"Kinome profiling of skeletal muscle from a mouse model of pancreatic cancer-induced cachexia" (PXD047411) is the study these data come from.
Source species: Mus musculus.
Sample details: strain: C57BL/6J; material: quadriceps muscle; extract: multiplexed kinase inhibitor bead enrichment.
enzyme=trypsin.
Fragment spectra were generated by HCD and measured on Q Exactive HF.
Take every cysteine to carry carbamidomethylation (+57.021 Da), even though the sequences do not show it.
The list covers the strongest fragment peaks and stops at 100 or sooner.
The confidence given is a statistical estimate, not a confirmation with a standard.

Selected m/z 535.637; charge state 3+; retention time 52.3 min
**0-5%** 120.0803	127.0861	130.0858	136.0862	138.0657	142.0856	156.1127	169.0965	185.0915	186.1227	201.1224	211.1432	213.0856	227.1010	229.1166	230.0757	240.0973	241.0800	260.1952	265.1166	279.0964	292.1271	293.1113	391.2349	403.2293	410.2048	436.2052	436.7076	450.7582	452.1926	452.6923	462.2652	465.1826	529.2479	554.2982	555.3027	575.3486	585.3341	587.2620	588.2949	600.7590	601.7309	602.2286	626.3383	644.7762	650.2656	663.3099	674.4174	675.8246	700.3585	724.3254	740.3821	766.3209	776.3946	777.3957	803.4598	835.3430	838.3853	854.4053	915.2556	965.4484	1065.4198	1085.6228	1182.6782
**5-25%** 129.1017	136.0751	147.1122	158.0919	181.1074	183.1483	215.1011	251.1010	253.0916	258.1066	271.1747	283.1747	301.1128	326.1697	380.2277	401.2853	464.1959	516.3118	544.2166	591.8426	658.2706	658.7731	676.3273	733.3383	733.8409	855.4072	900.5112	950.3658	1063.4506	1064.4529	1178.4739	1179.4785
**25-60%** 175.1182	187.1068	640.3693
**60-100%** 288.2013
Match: PIDPPGKPEVISVTR
Confidence: confident, 99%
Alternatives: none
Backbone bonds with an ion: 10 of 14
Taxon: Mus musculus
Observed mass: 1603.889 Da
Annotation: y1-NH3 at 158.09, y1 at 175.12, a2 at 183.15, b2 at 211.14, int(PGK) at 283.17, b3 at 326.17, int(PPGK) at 380.23, y8²⁺ at 450.76, y4 at 462.27, y5 at 575.35, y11²⁺ at 591.84, y12²⁺ at 640.37, y6 at 674.42, y7 at 803.46, y8 at 900.51, y10 at 1085.62, y11 at 1182.68